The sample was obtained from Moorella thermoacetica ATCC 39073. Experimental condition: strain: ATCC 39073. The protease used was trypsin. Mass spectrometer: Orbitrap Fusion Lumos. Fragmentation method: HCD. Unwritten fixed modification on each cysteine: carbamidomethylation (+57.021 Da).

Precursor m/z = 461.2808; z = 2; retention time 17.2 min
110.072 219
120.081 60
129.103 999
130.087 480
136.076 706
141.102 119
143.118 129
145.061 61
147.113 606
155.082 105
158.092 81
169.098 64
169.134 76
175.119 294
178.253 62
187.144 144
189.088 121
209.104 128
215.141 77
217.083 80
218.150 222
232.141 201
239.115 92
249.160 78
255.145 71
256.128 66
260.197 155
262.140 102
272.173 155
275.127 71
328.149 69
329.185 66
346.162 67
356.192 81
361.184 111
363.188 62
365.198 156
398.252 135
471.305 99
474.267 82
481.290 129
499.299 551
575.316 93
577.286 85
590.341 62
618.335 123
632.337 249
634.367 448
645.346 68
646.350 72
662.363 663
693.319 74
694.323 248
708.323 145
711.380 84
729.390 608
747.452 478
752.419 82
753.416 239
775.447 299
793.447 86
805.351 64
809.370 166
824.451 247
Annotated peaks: 129.103 y1-H2O; 130.087 y1-NH3; 136.076 imm. Y; 147.113 y1; 260.197 y2; 398.252 b3; 471.305 a4; 481.290 b4-H2O; 499.299 b4; 634.367 a5; 662.363 b5; 747.452 a6; 775.447 b6
Interpretation: RIQTYLK (probable)
Chemical formula: C42H72N12O11; Precursor mass error: +2.9 ppm; Share of listed intensity explained: 47%; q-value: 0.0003; Residues whose order the peaks leave open: R1-Q3
Probably mixed in: DGIAHHTGPVKPGTLEGR, charge 4, m/z 461.25; its peaks: 175.119 y1; 232.141 y2; 361.184 y3; 474.267 y4; 575.316 y5; 632.337 y6; 729.390 y7